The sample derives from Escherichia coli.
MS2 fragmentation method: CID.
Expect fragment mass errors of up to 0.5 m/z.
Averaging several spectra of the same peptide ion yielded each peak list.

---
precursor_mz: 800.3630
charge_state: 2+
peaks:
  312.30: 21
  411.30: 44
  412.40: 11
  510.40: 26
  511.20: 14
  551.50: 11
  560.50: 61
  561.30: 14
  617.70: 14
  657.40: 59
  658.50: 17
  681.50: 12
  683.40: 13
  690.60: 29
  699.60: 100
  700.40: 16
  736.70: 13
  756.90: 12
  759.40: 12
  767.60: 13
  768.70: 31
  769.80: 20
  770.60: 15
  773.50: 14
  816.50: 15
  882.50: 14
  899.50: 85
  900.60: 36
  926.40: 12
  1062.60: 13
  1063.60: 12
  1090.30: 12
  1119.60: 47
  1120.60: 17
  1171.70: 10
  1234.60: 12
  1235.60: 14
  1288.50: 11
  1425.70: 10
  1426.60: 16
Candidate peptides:
1. SDYDGYNQFVVHR, high
Elemental formula: C71H98N20O23
Calculated mass: 1598.7114 Da
Explained intensity: 70%
Bonds covered: 11 of 12
Order not fixed by the main ion series: N7-Q8
Identified fragments: {"y2": 312.30, "y3": 411.30, "y4": 510.40, "y5": 657.40, "y7": 899.50, "y8": 1062.60, "y9": 1119.60, "y9²⁺": 560.50, "y10": 1234.60, "y11²⁺": 699.60, "y12²⁺": 756.90, "b9": 1090.30, "b11": 1288.50, "b12": 1425.70, "y7-NH3": 882.50, "y11-H2O²⁺": 690.60, "b8-NH3": 926.40, "y3+i": 412.40, "y5+i": 658.50, "y7+i": 900.60, "y9+i": 1120.60}